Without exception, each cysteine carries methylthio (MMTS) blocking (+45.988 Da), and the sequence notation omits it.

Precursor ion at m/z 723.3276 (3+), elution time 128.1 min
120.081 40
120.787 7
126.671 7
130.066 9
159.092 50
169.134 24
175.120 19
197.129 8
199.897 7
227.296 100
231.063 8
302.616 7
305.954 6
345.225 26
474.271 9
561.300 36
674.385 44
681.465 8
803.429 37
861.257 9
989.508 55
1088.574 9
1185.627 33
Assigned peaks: 120.081 (imm F), 159.092 (imm W), 169.134 (internal-PV-CO), 175.120 (y1), 197.129 (internal-PV), 231.063 (b2), 345.225 (y3), 474.271 (y4), 561.300 (y5), 674.385 (y6), 803.429 (y7), 989.508 (y8), 1088.574 (y9), 1185.627 (y10)
Possible identities:
1) DDFGGQTCLPVWELSEGIR (confidence 99%)
Formula: C94H142N24O31S2
Precursor mass error: -4.8 ppm
Intensity explained: 71%
Neutral mass: 2166.961 Da
Stretches of unproven order: F3-L9, G17-I18

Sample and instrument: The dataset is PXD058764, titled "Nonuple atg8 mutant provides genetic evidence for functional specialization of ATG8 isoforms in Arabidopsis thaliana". The sample originates from Arabidopsis thaliana. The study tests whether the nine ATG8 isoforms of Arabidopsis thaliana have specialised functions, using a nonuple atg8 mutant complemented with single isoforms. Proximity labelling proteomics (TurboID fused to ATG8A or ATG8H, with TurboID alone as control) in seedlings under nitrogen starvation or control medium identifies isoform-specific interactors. Recorded for this sample: strain: Col-0; material: seedlings, 7-day-old; extract: streptavidin pull-down of biotinylated proteins, on-bead trypsin digest. enzyme=trypsin. Spectra from Orbitrap Exploris 480, fragmentation method HCD.